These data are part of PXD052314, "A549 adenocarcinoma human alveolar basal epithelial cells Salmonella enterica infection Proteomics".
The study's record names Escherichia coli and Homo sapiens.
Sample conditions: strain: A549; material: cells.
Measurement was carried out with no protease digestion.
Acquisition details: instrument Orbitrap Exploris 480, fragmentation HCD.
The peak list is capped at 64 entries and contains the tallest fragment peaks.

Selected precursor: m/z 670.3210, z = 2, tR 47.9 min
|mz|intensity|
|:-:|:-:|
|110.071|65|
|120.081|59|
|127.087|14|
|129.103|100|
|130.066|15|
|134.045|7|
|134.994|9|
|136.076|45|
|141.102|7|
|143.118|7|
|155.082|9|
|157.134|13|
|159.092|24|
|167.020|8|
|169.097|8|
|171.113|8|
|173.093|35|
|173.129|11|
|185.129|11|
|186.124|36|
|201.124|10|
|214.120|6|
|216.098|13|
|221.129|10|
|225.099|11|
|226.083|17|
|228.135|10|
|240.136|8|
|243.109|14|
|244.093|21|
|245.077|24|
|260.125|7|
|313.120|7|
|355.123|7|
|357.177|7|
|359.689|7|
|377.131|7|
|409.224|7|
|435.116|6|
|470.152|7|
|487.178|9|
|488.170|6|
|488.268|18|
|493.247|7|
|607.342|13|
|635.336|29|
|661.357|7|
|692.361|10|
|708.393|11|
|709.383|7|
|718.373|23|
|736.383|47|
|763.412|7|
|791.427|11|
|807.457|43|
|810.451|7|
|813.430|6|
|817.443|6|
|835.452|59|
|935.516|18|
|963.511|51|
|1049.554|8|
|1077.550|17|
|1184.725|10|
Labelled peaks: 134.05 y1, 377.13 y3, 488.27 b4, 635.34 b5, 736.38 b6, 835.45 b7, 963.51 b8, 1077.55 b9, 245.08 y2-H2O, 487.18 y4-H2O, 718.37 b6-H2O, 359.69 b6-H2O++, 817.44 b7-H2O, 409.22 b7-H2O++, 607.34 a5, 708.39 a6, 807.46 a7, 935.52 a8, 1049.55 a9, 493.25 internal IMFT, 120.08 immonium F
Top hit: RSIMFTVQNED [99%]
Mods: none; Formula: C56H90N16O20S; Calculated monoisotopic mass: 1338.6238 Da; Matched intensity: 42%; Bond coverage: 7 of 10; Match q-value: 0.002; Taxon: Homo sapiens